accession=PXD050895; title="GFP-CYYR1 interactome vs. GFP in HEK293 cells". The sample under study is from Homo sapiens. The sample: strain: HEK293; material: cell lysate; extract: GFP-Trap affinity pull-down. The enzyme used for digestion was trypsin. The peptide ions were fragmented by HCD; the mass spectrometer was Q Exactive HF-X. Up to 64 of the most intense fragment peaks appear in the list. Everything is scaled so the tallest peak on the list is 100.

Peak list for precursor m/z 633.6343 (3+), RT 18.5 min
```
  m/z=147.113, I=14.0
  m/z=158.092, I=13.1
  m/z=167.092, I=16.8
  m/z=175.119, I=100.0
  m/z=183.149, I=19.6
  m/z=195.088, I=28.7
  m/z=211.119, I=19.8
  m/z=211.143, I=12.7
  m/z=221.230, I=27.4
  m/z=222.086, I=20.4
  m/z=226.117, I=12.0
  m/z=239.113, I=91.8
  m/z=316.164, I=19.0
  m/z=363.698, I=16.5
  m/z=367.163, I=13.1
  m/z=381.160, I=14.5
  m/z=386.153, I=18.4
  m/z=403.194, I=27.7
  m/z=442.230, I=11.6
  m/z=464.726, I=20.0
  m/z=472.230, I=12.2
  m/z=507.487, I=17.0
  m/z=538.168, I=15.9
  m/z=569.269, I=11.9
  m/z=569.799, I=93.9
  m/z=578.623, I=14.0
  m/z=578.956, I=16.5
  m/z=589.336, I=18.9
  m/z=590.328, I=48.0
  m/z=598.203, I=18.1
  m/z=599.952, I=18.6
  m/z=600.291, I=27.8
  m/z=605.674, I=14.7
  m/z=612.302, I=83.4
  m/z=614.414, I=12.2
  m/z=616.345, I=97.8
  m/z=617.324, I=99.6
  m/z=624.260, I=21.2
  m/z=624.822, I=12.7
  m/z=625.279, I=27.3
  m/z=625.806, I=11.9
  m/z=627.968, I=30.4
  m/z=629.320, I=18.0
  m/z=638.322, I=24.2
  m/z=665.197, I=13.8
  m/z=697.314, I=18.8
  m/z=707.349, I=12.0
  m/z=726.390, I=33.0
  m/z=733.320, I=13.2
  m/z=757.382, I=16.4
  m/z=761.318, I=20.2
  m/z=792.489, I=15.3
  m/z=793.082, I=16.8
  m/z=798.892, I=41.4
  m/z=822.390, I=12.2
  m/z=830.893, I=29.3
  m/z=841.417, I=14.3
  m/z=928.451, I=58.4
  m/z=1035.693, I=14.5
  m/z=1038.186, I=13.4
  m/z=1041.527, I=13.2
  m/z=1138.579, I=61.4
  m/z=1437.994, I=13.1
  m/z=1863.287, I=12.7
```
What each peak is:
175.119  y1
589.336  y5
726.390  y6
363.698  y6(2+)
841.417  y7
928.451  y8
464.726  y8(2+)
1041.527  y9
1138.579  y10
569.799  y10(2+)
638.322  y11(2+)
757.382  y13(2+)
830.893  y14(2+)
599.952  y15(3+)
239.113  b2
386.153  b3
624.260  b5
761.318  b6
381.160  b6(2+)
158.092  y1-17
629.320  y11-18(2+)
798.892  y14-64(2+)
822.390  y14-17(2+)
697.314  b6-64
211.119  a2
733.320  a6
612.302  precursor-64(3+)
627.968  precursor-17(3+)
183.149  internal PI-28
211.143  internal PI
600.291  y15(3+) iso1
Proposed peptide: THM[+15.9949]THHPISDHEATLR
Chance of being right: 0.99
Elemental formula: C79H123N27O26S; Bonds covered: 11 of 15; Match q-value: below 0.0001; Neutral mass: 1897.881 Da; Residues the ladder does not order: T4-H5, E12-L15